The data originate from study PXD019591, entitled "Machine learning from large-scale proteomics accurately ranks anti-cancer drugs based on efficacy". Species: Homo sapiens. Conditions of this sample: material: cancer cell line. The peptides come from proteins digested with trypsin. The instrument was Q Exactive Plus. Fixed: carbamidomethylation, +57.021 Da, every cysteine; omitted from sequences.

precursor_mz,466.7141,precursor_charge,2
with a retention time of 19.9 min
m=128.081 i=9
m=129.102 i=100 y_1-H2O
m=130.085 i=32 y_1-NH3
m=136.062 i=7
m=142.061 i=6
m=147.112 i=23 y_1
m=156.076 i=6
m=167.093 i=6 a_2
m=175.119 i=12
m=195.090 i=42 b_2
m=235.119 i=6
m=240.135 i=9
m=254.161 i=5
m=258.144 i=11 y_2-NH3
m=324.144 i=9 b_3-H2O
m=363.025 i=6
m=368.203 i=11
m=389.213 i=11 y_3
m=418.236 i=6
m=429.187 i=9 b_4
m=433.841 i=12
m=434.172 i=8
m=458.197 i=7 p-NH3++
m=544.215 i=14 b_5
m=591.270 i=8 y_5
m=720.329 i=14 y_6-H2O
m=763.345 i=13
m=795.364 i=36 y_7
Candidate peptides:
  HGFSDNQK, 0.99
Mods: none
Elemental formula: C39H57N13O14
Precursor error: -1.2 ppm
Bonds covered: 6 of 7
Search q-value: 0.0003
Protein's organism: Homo sapiens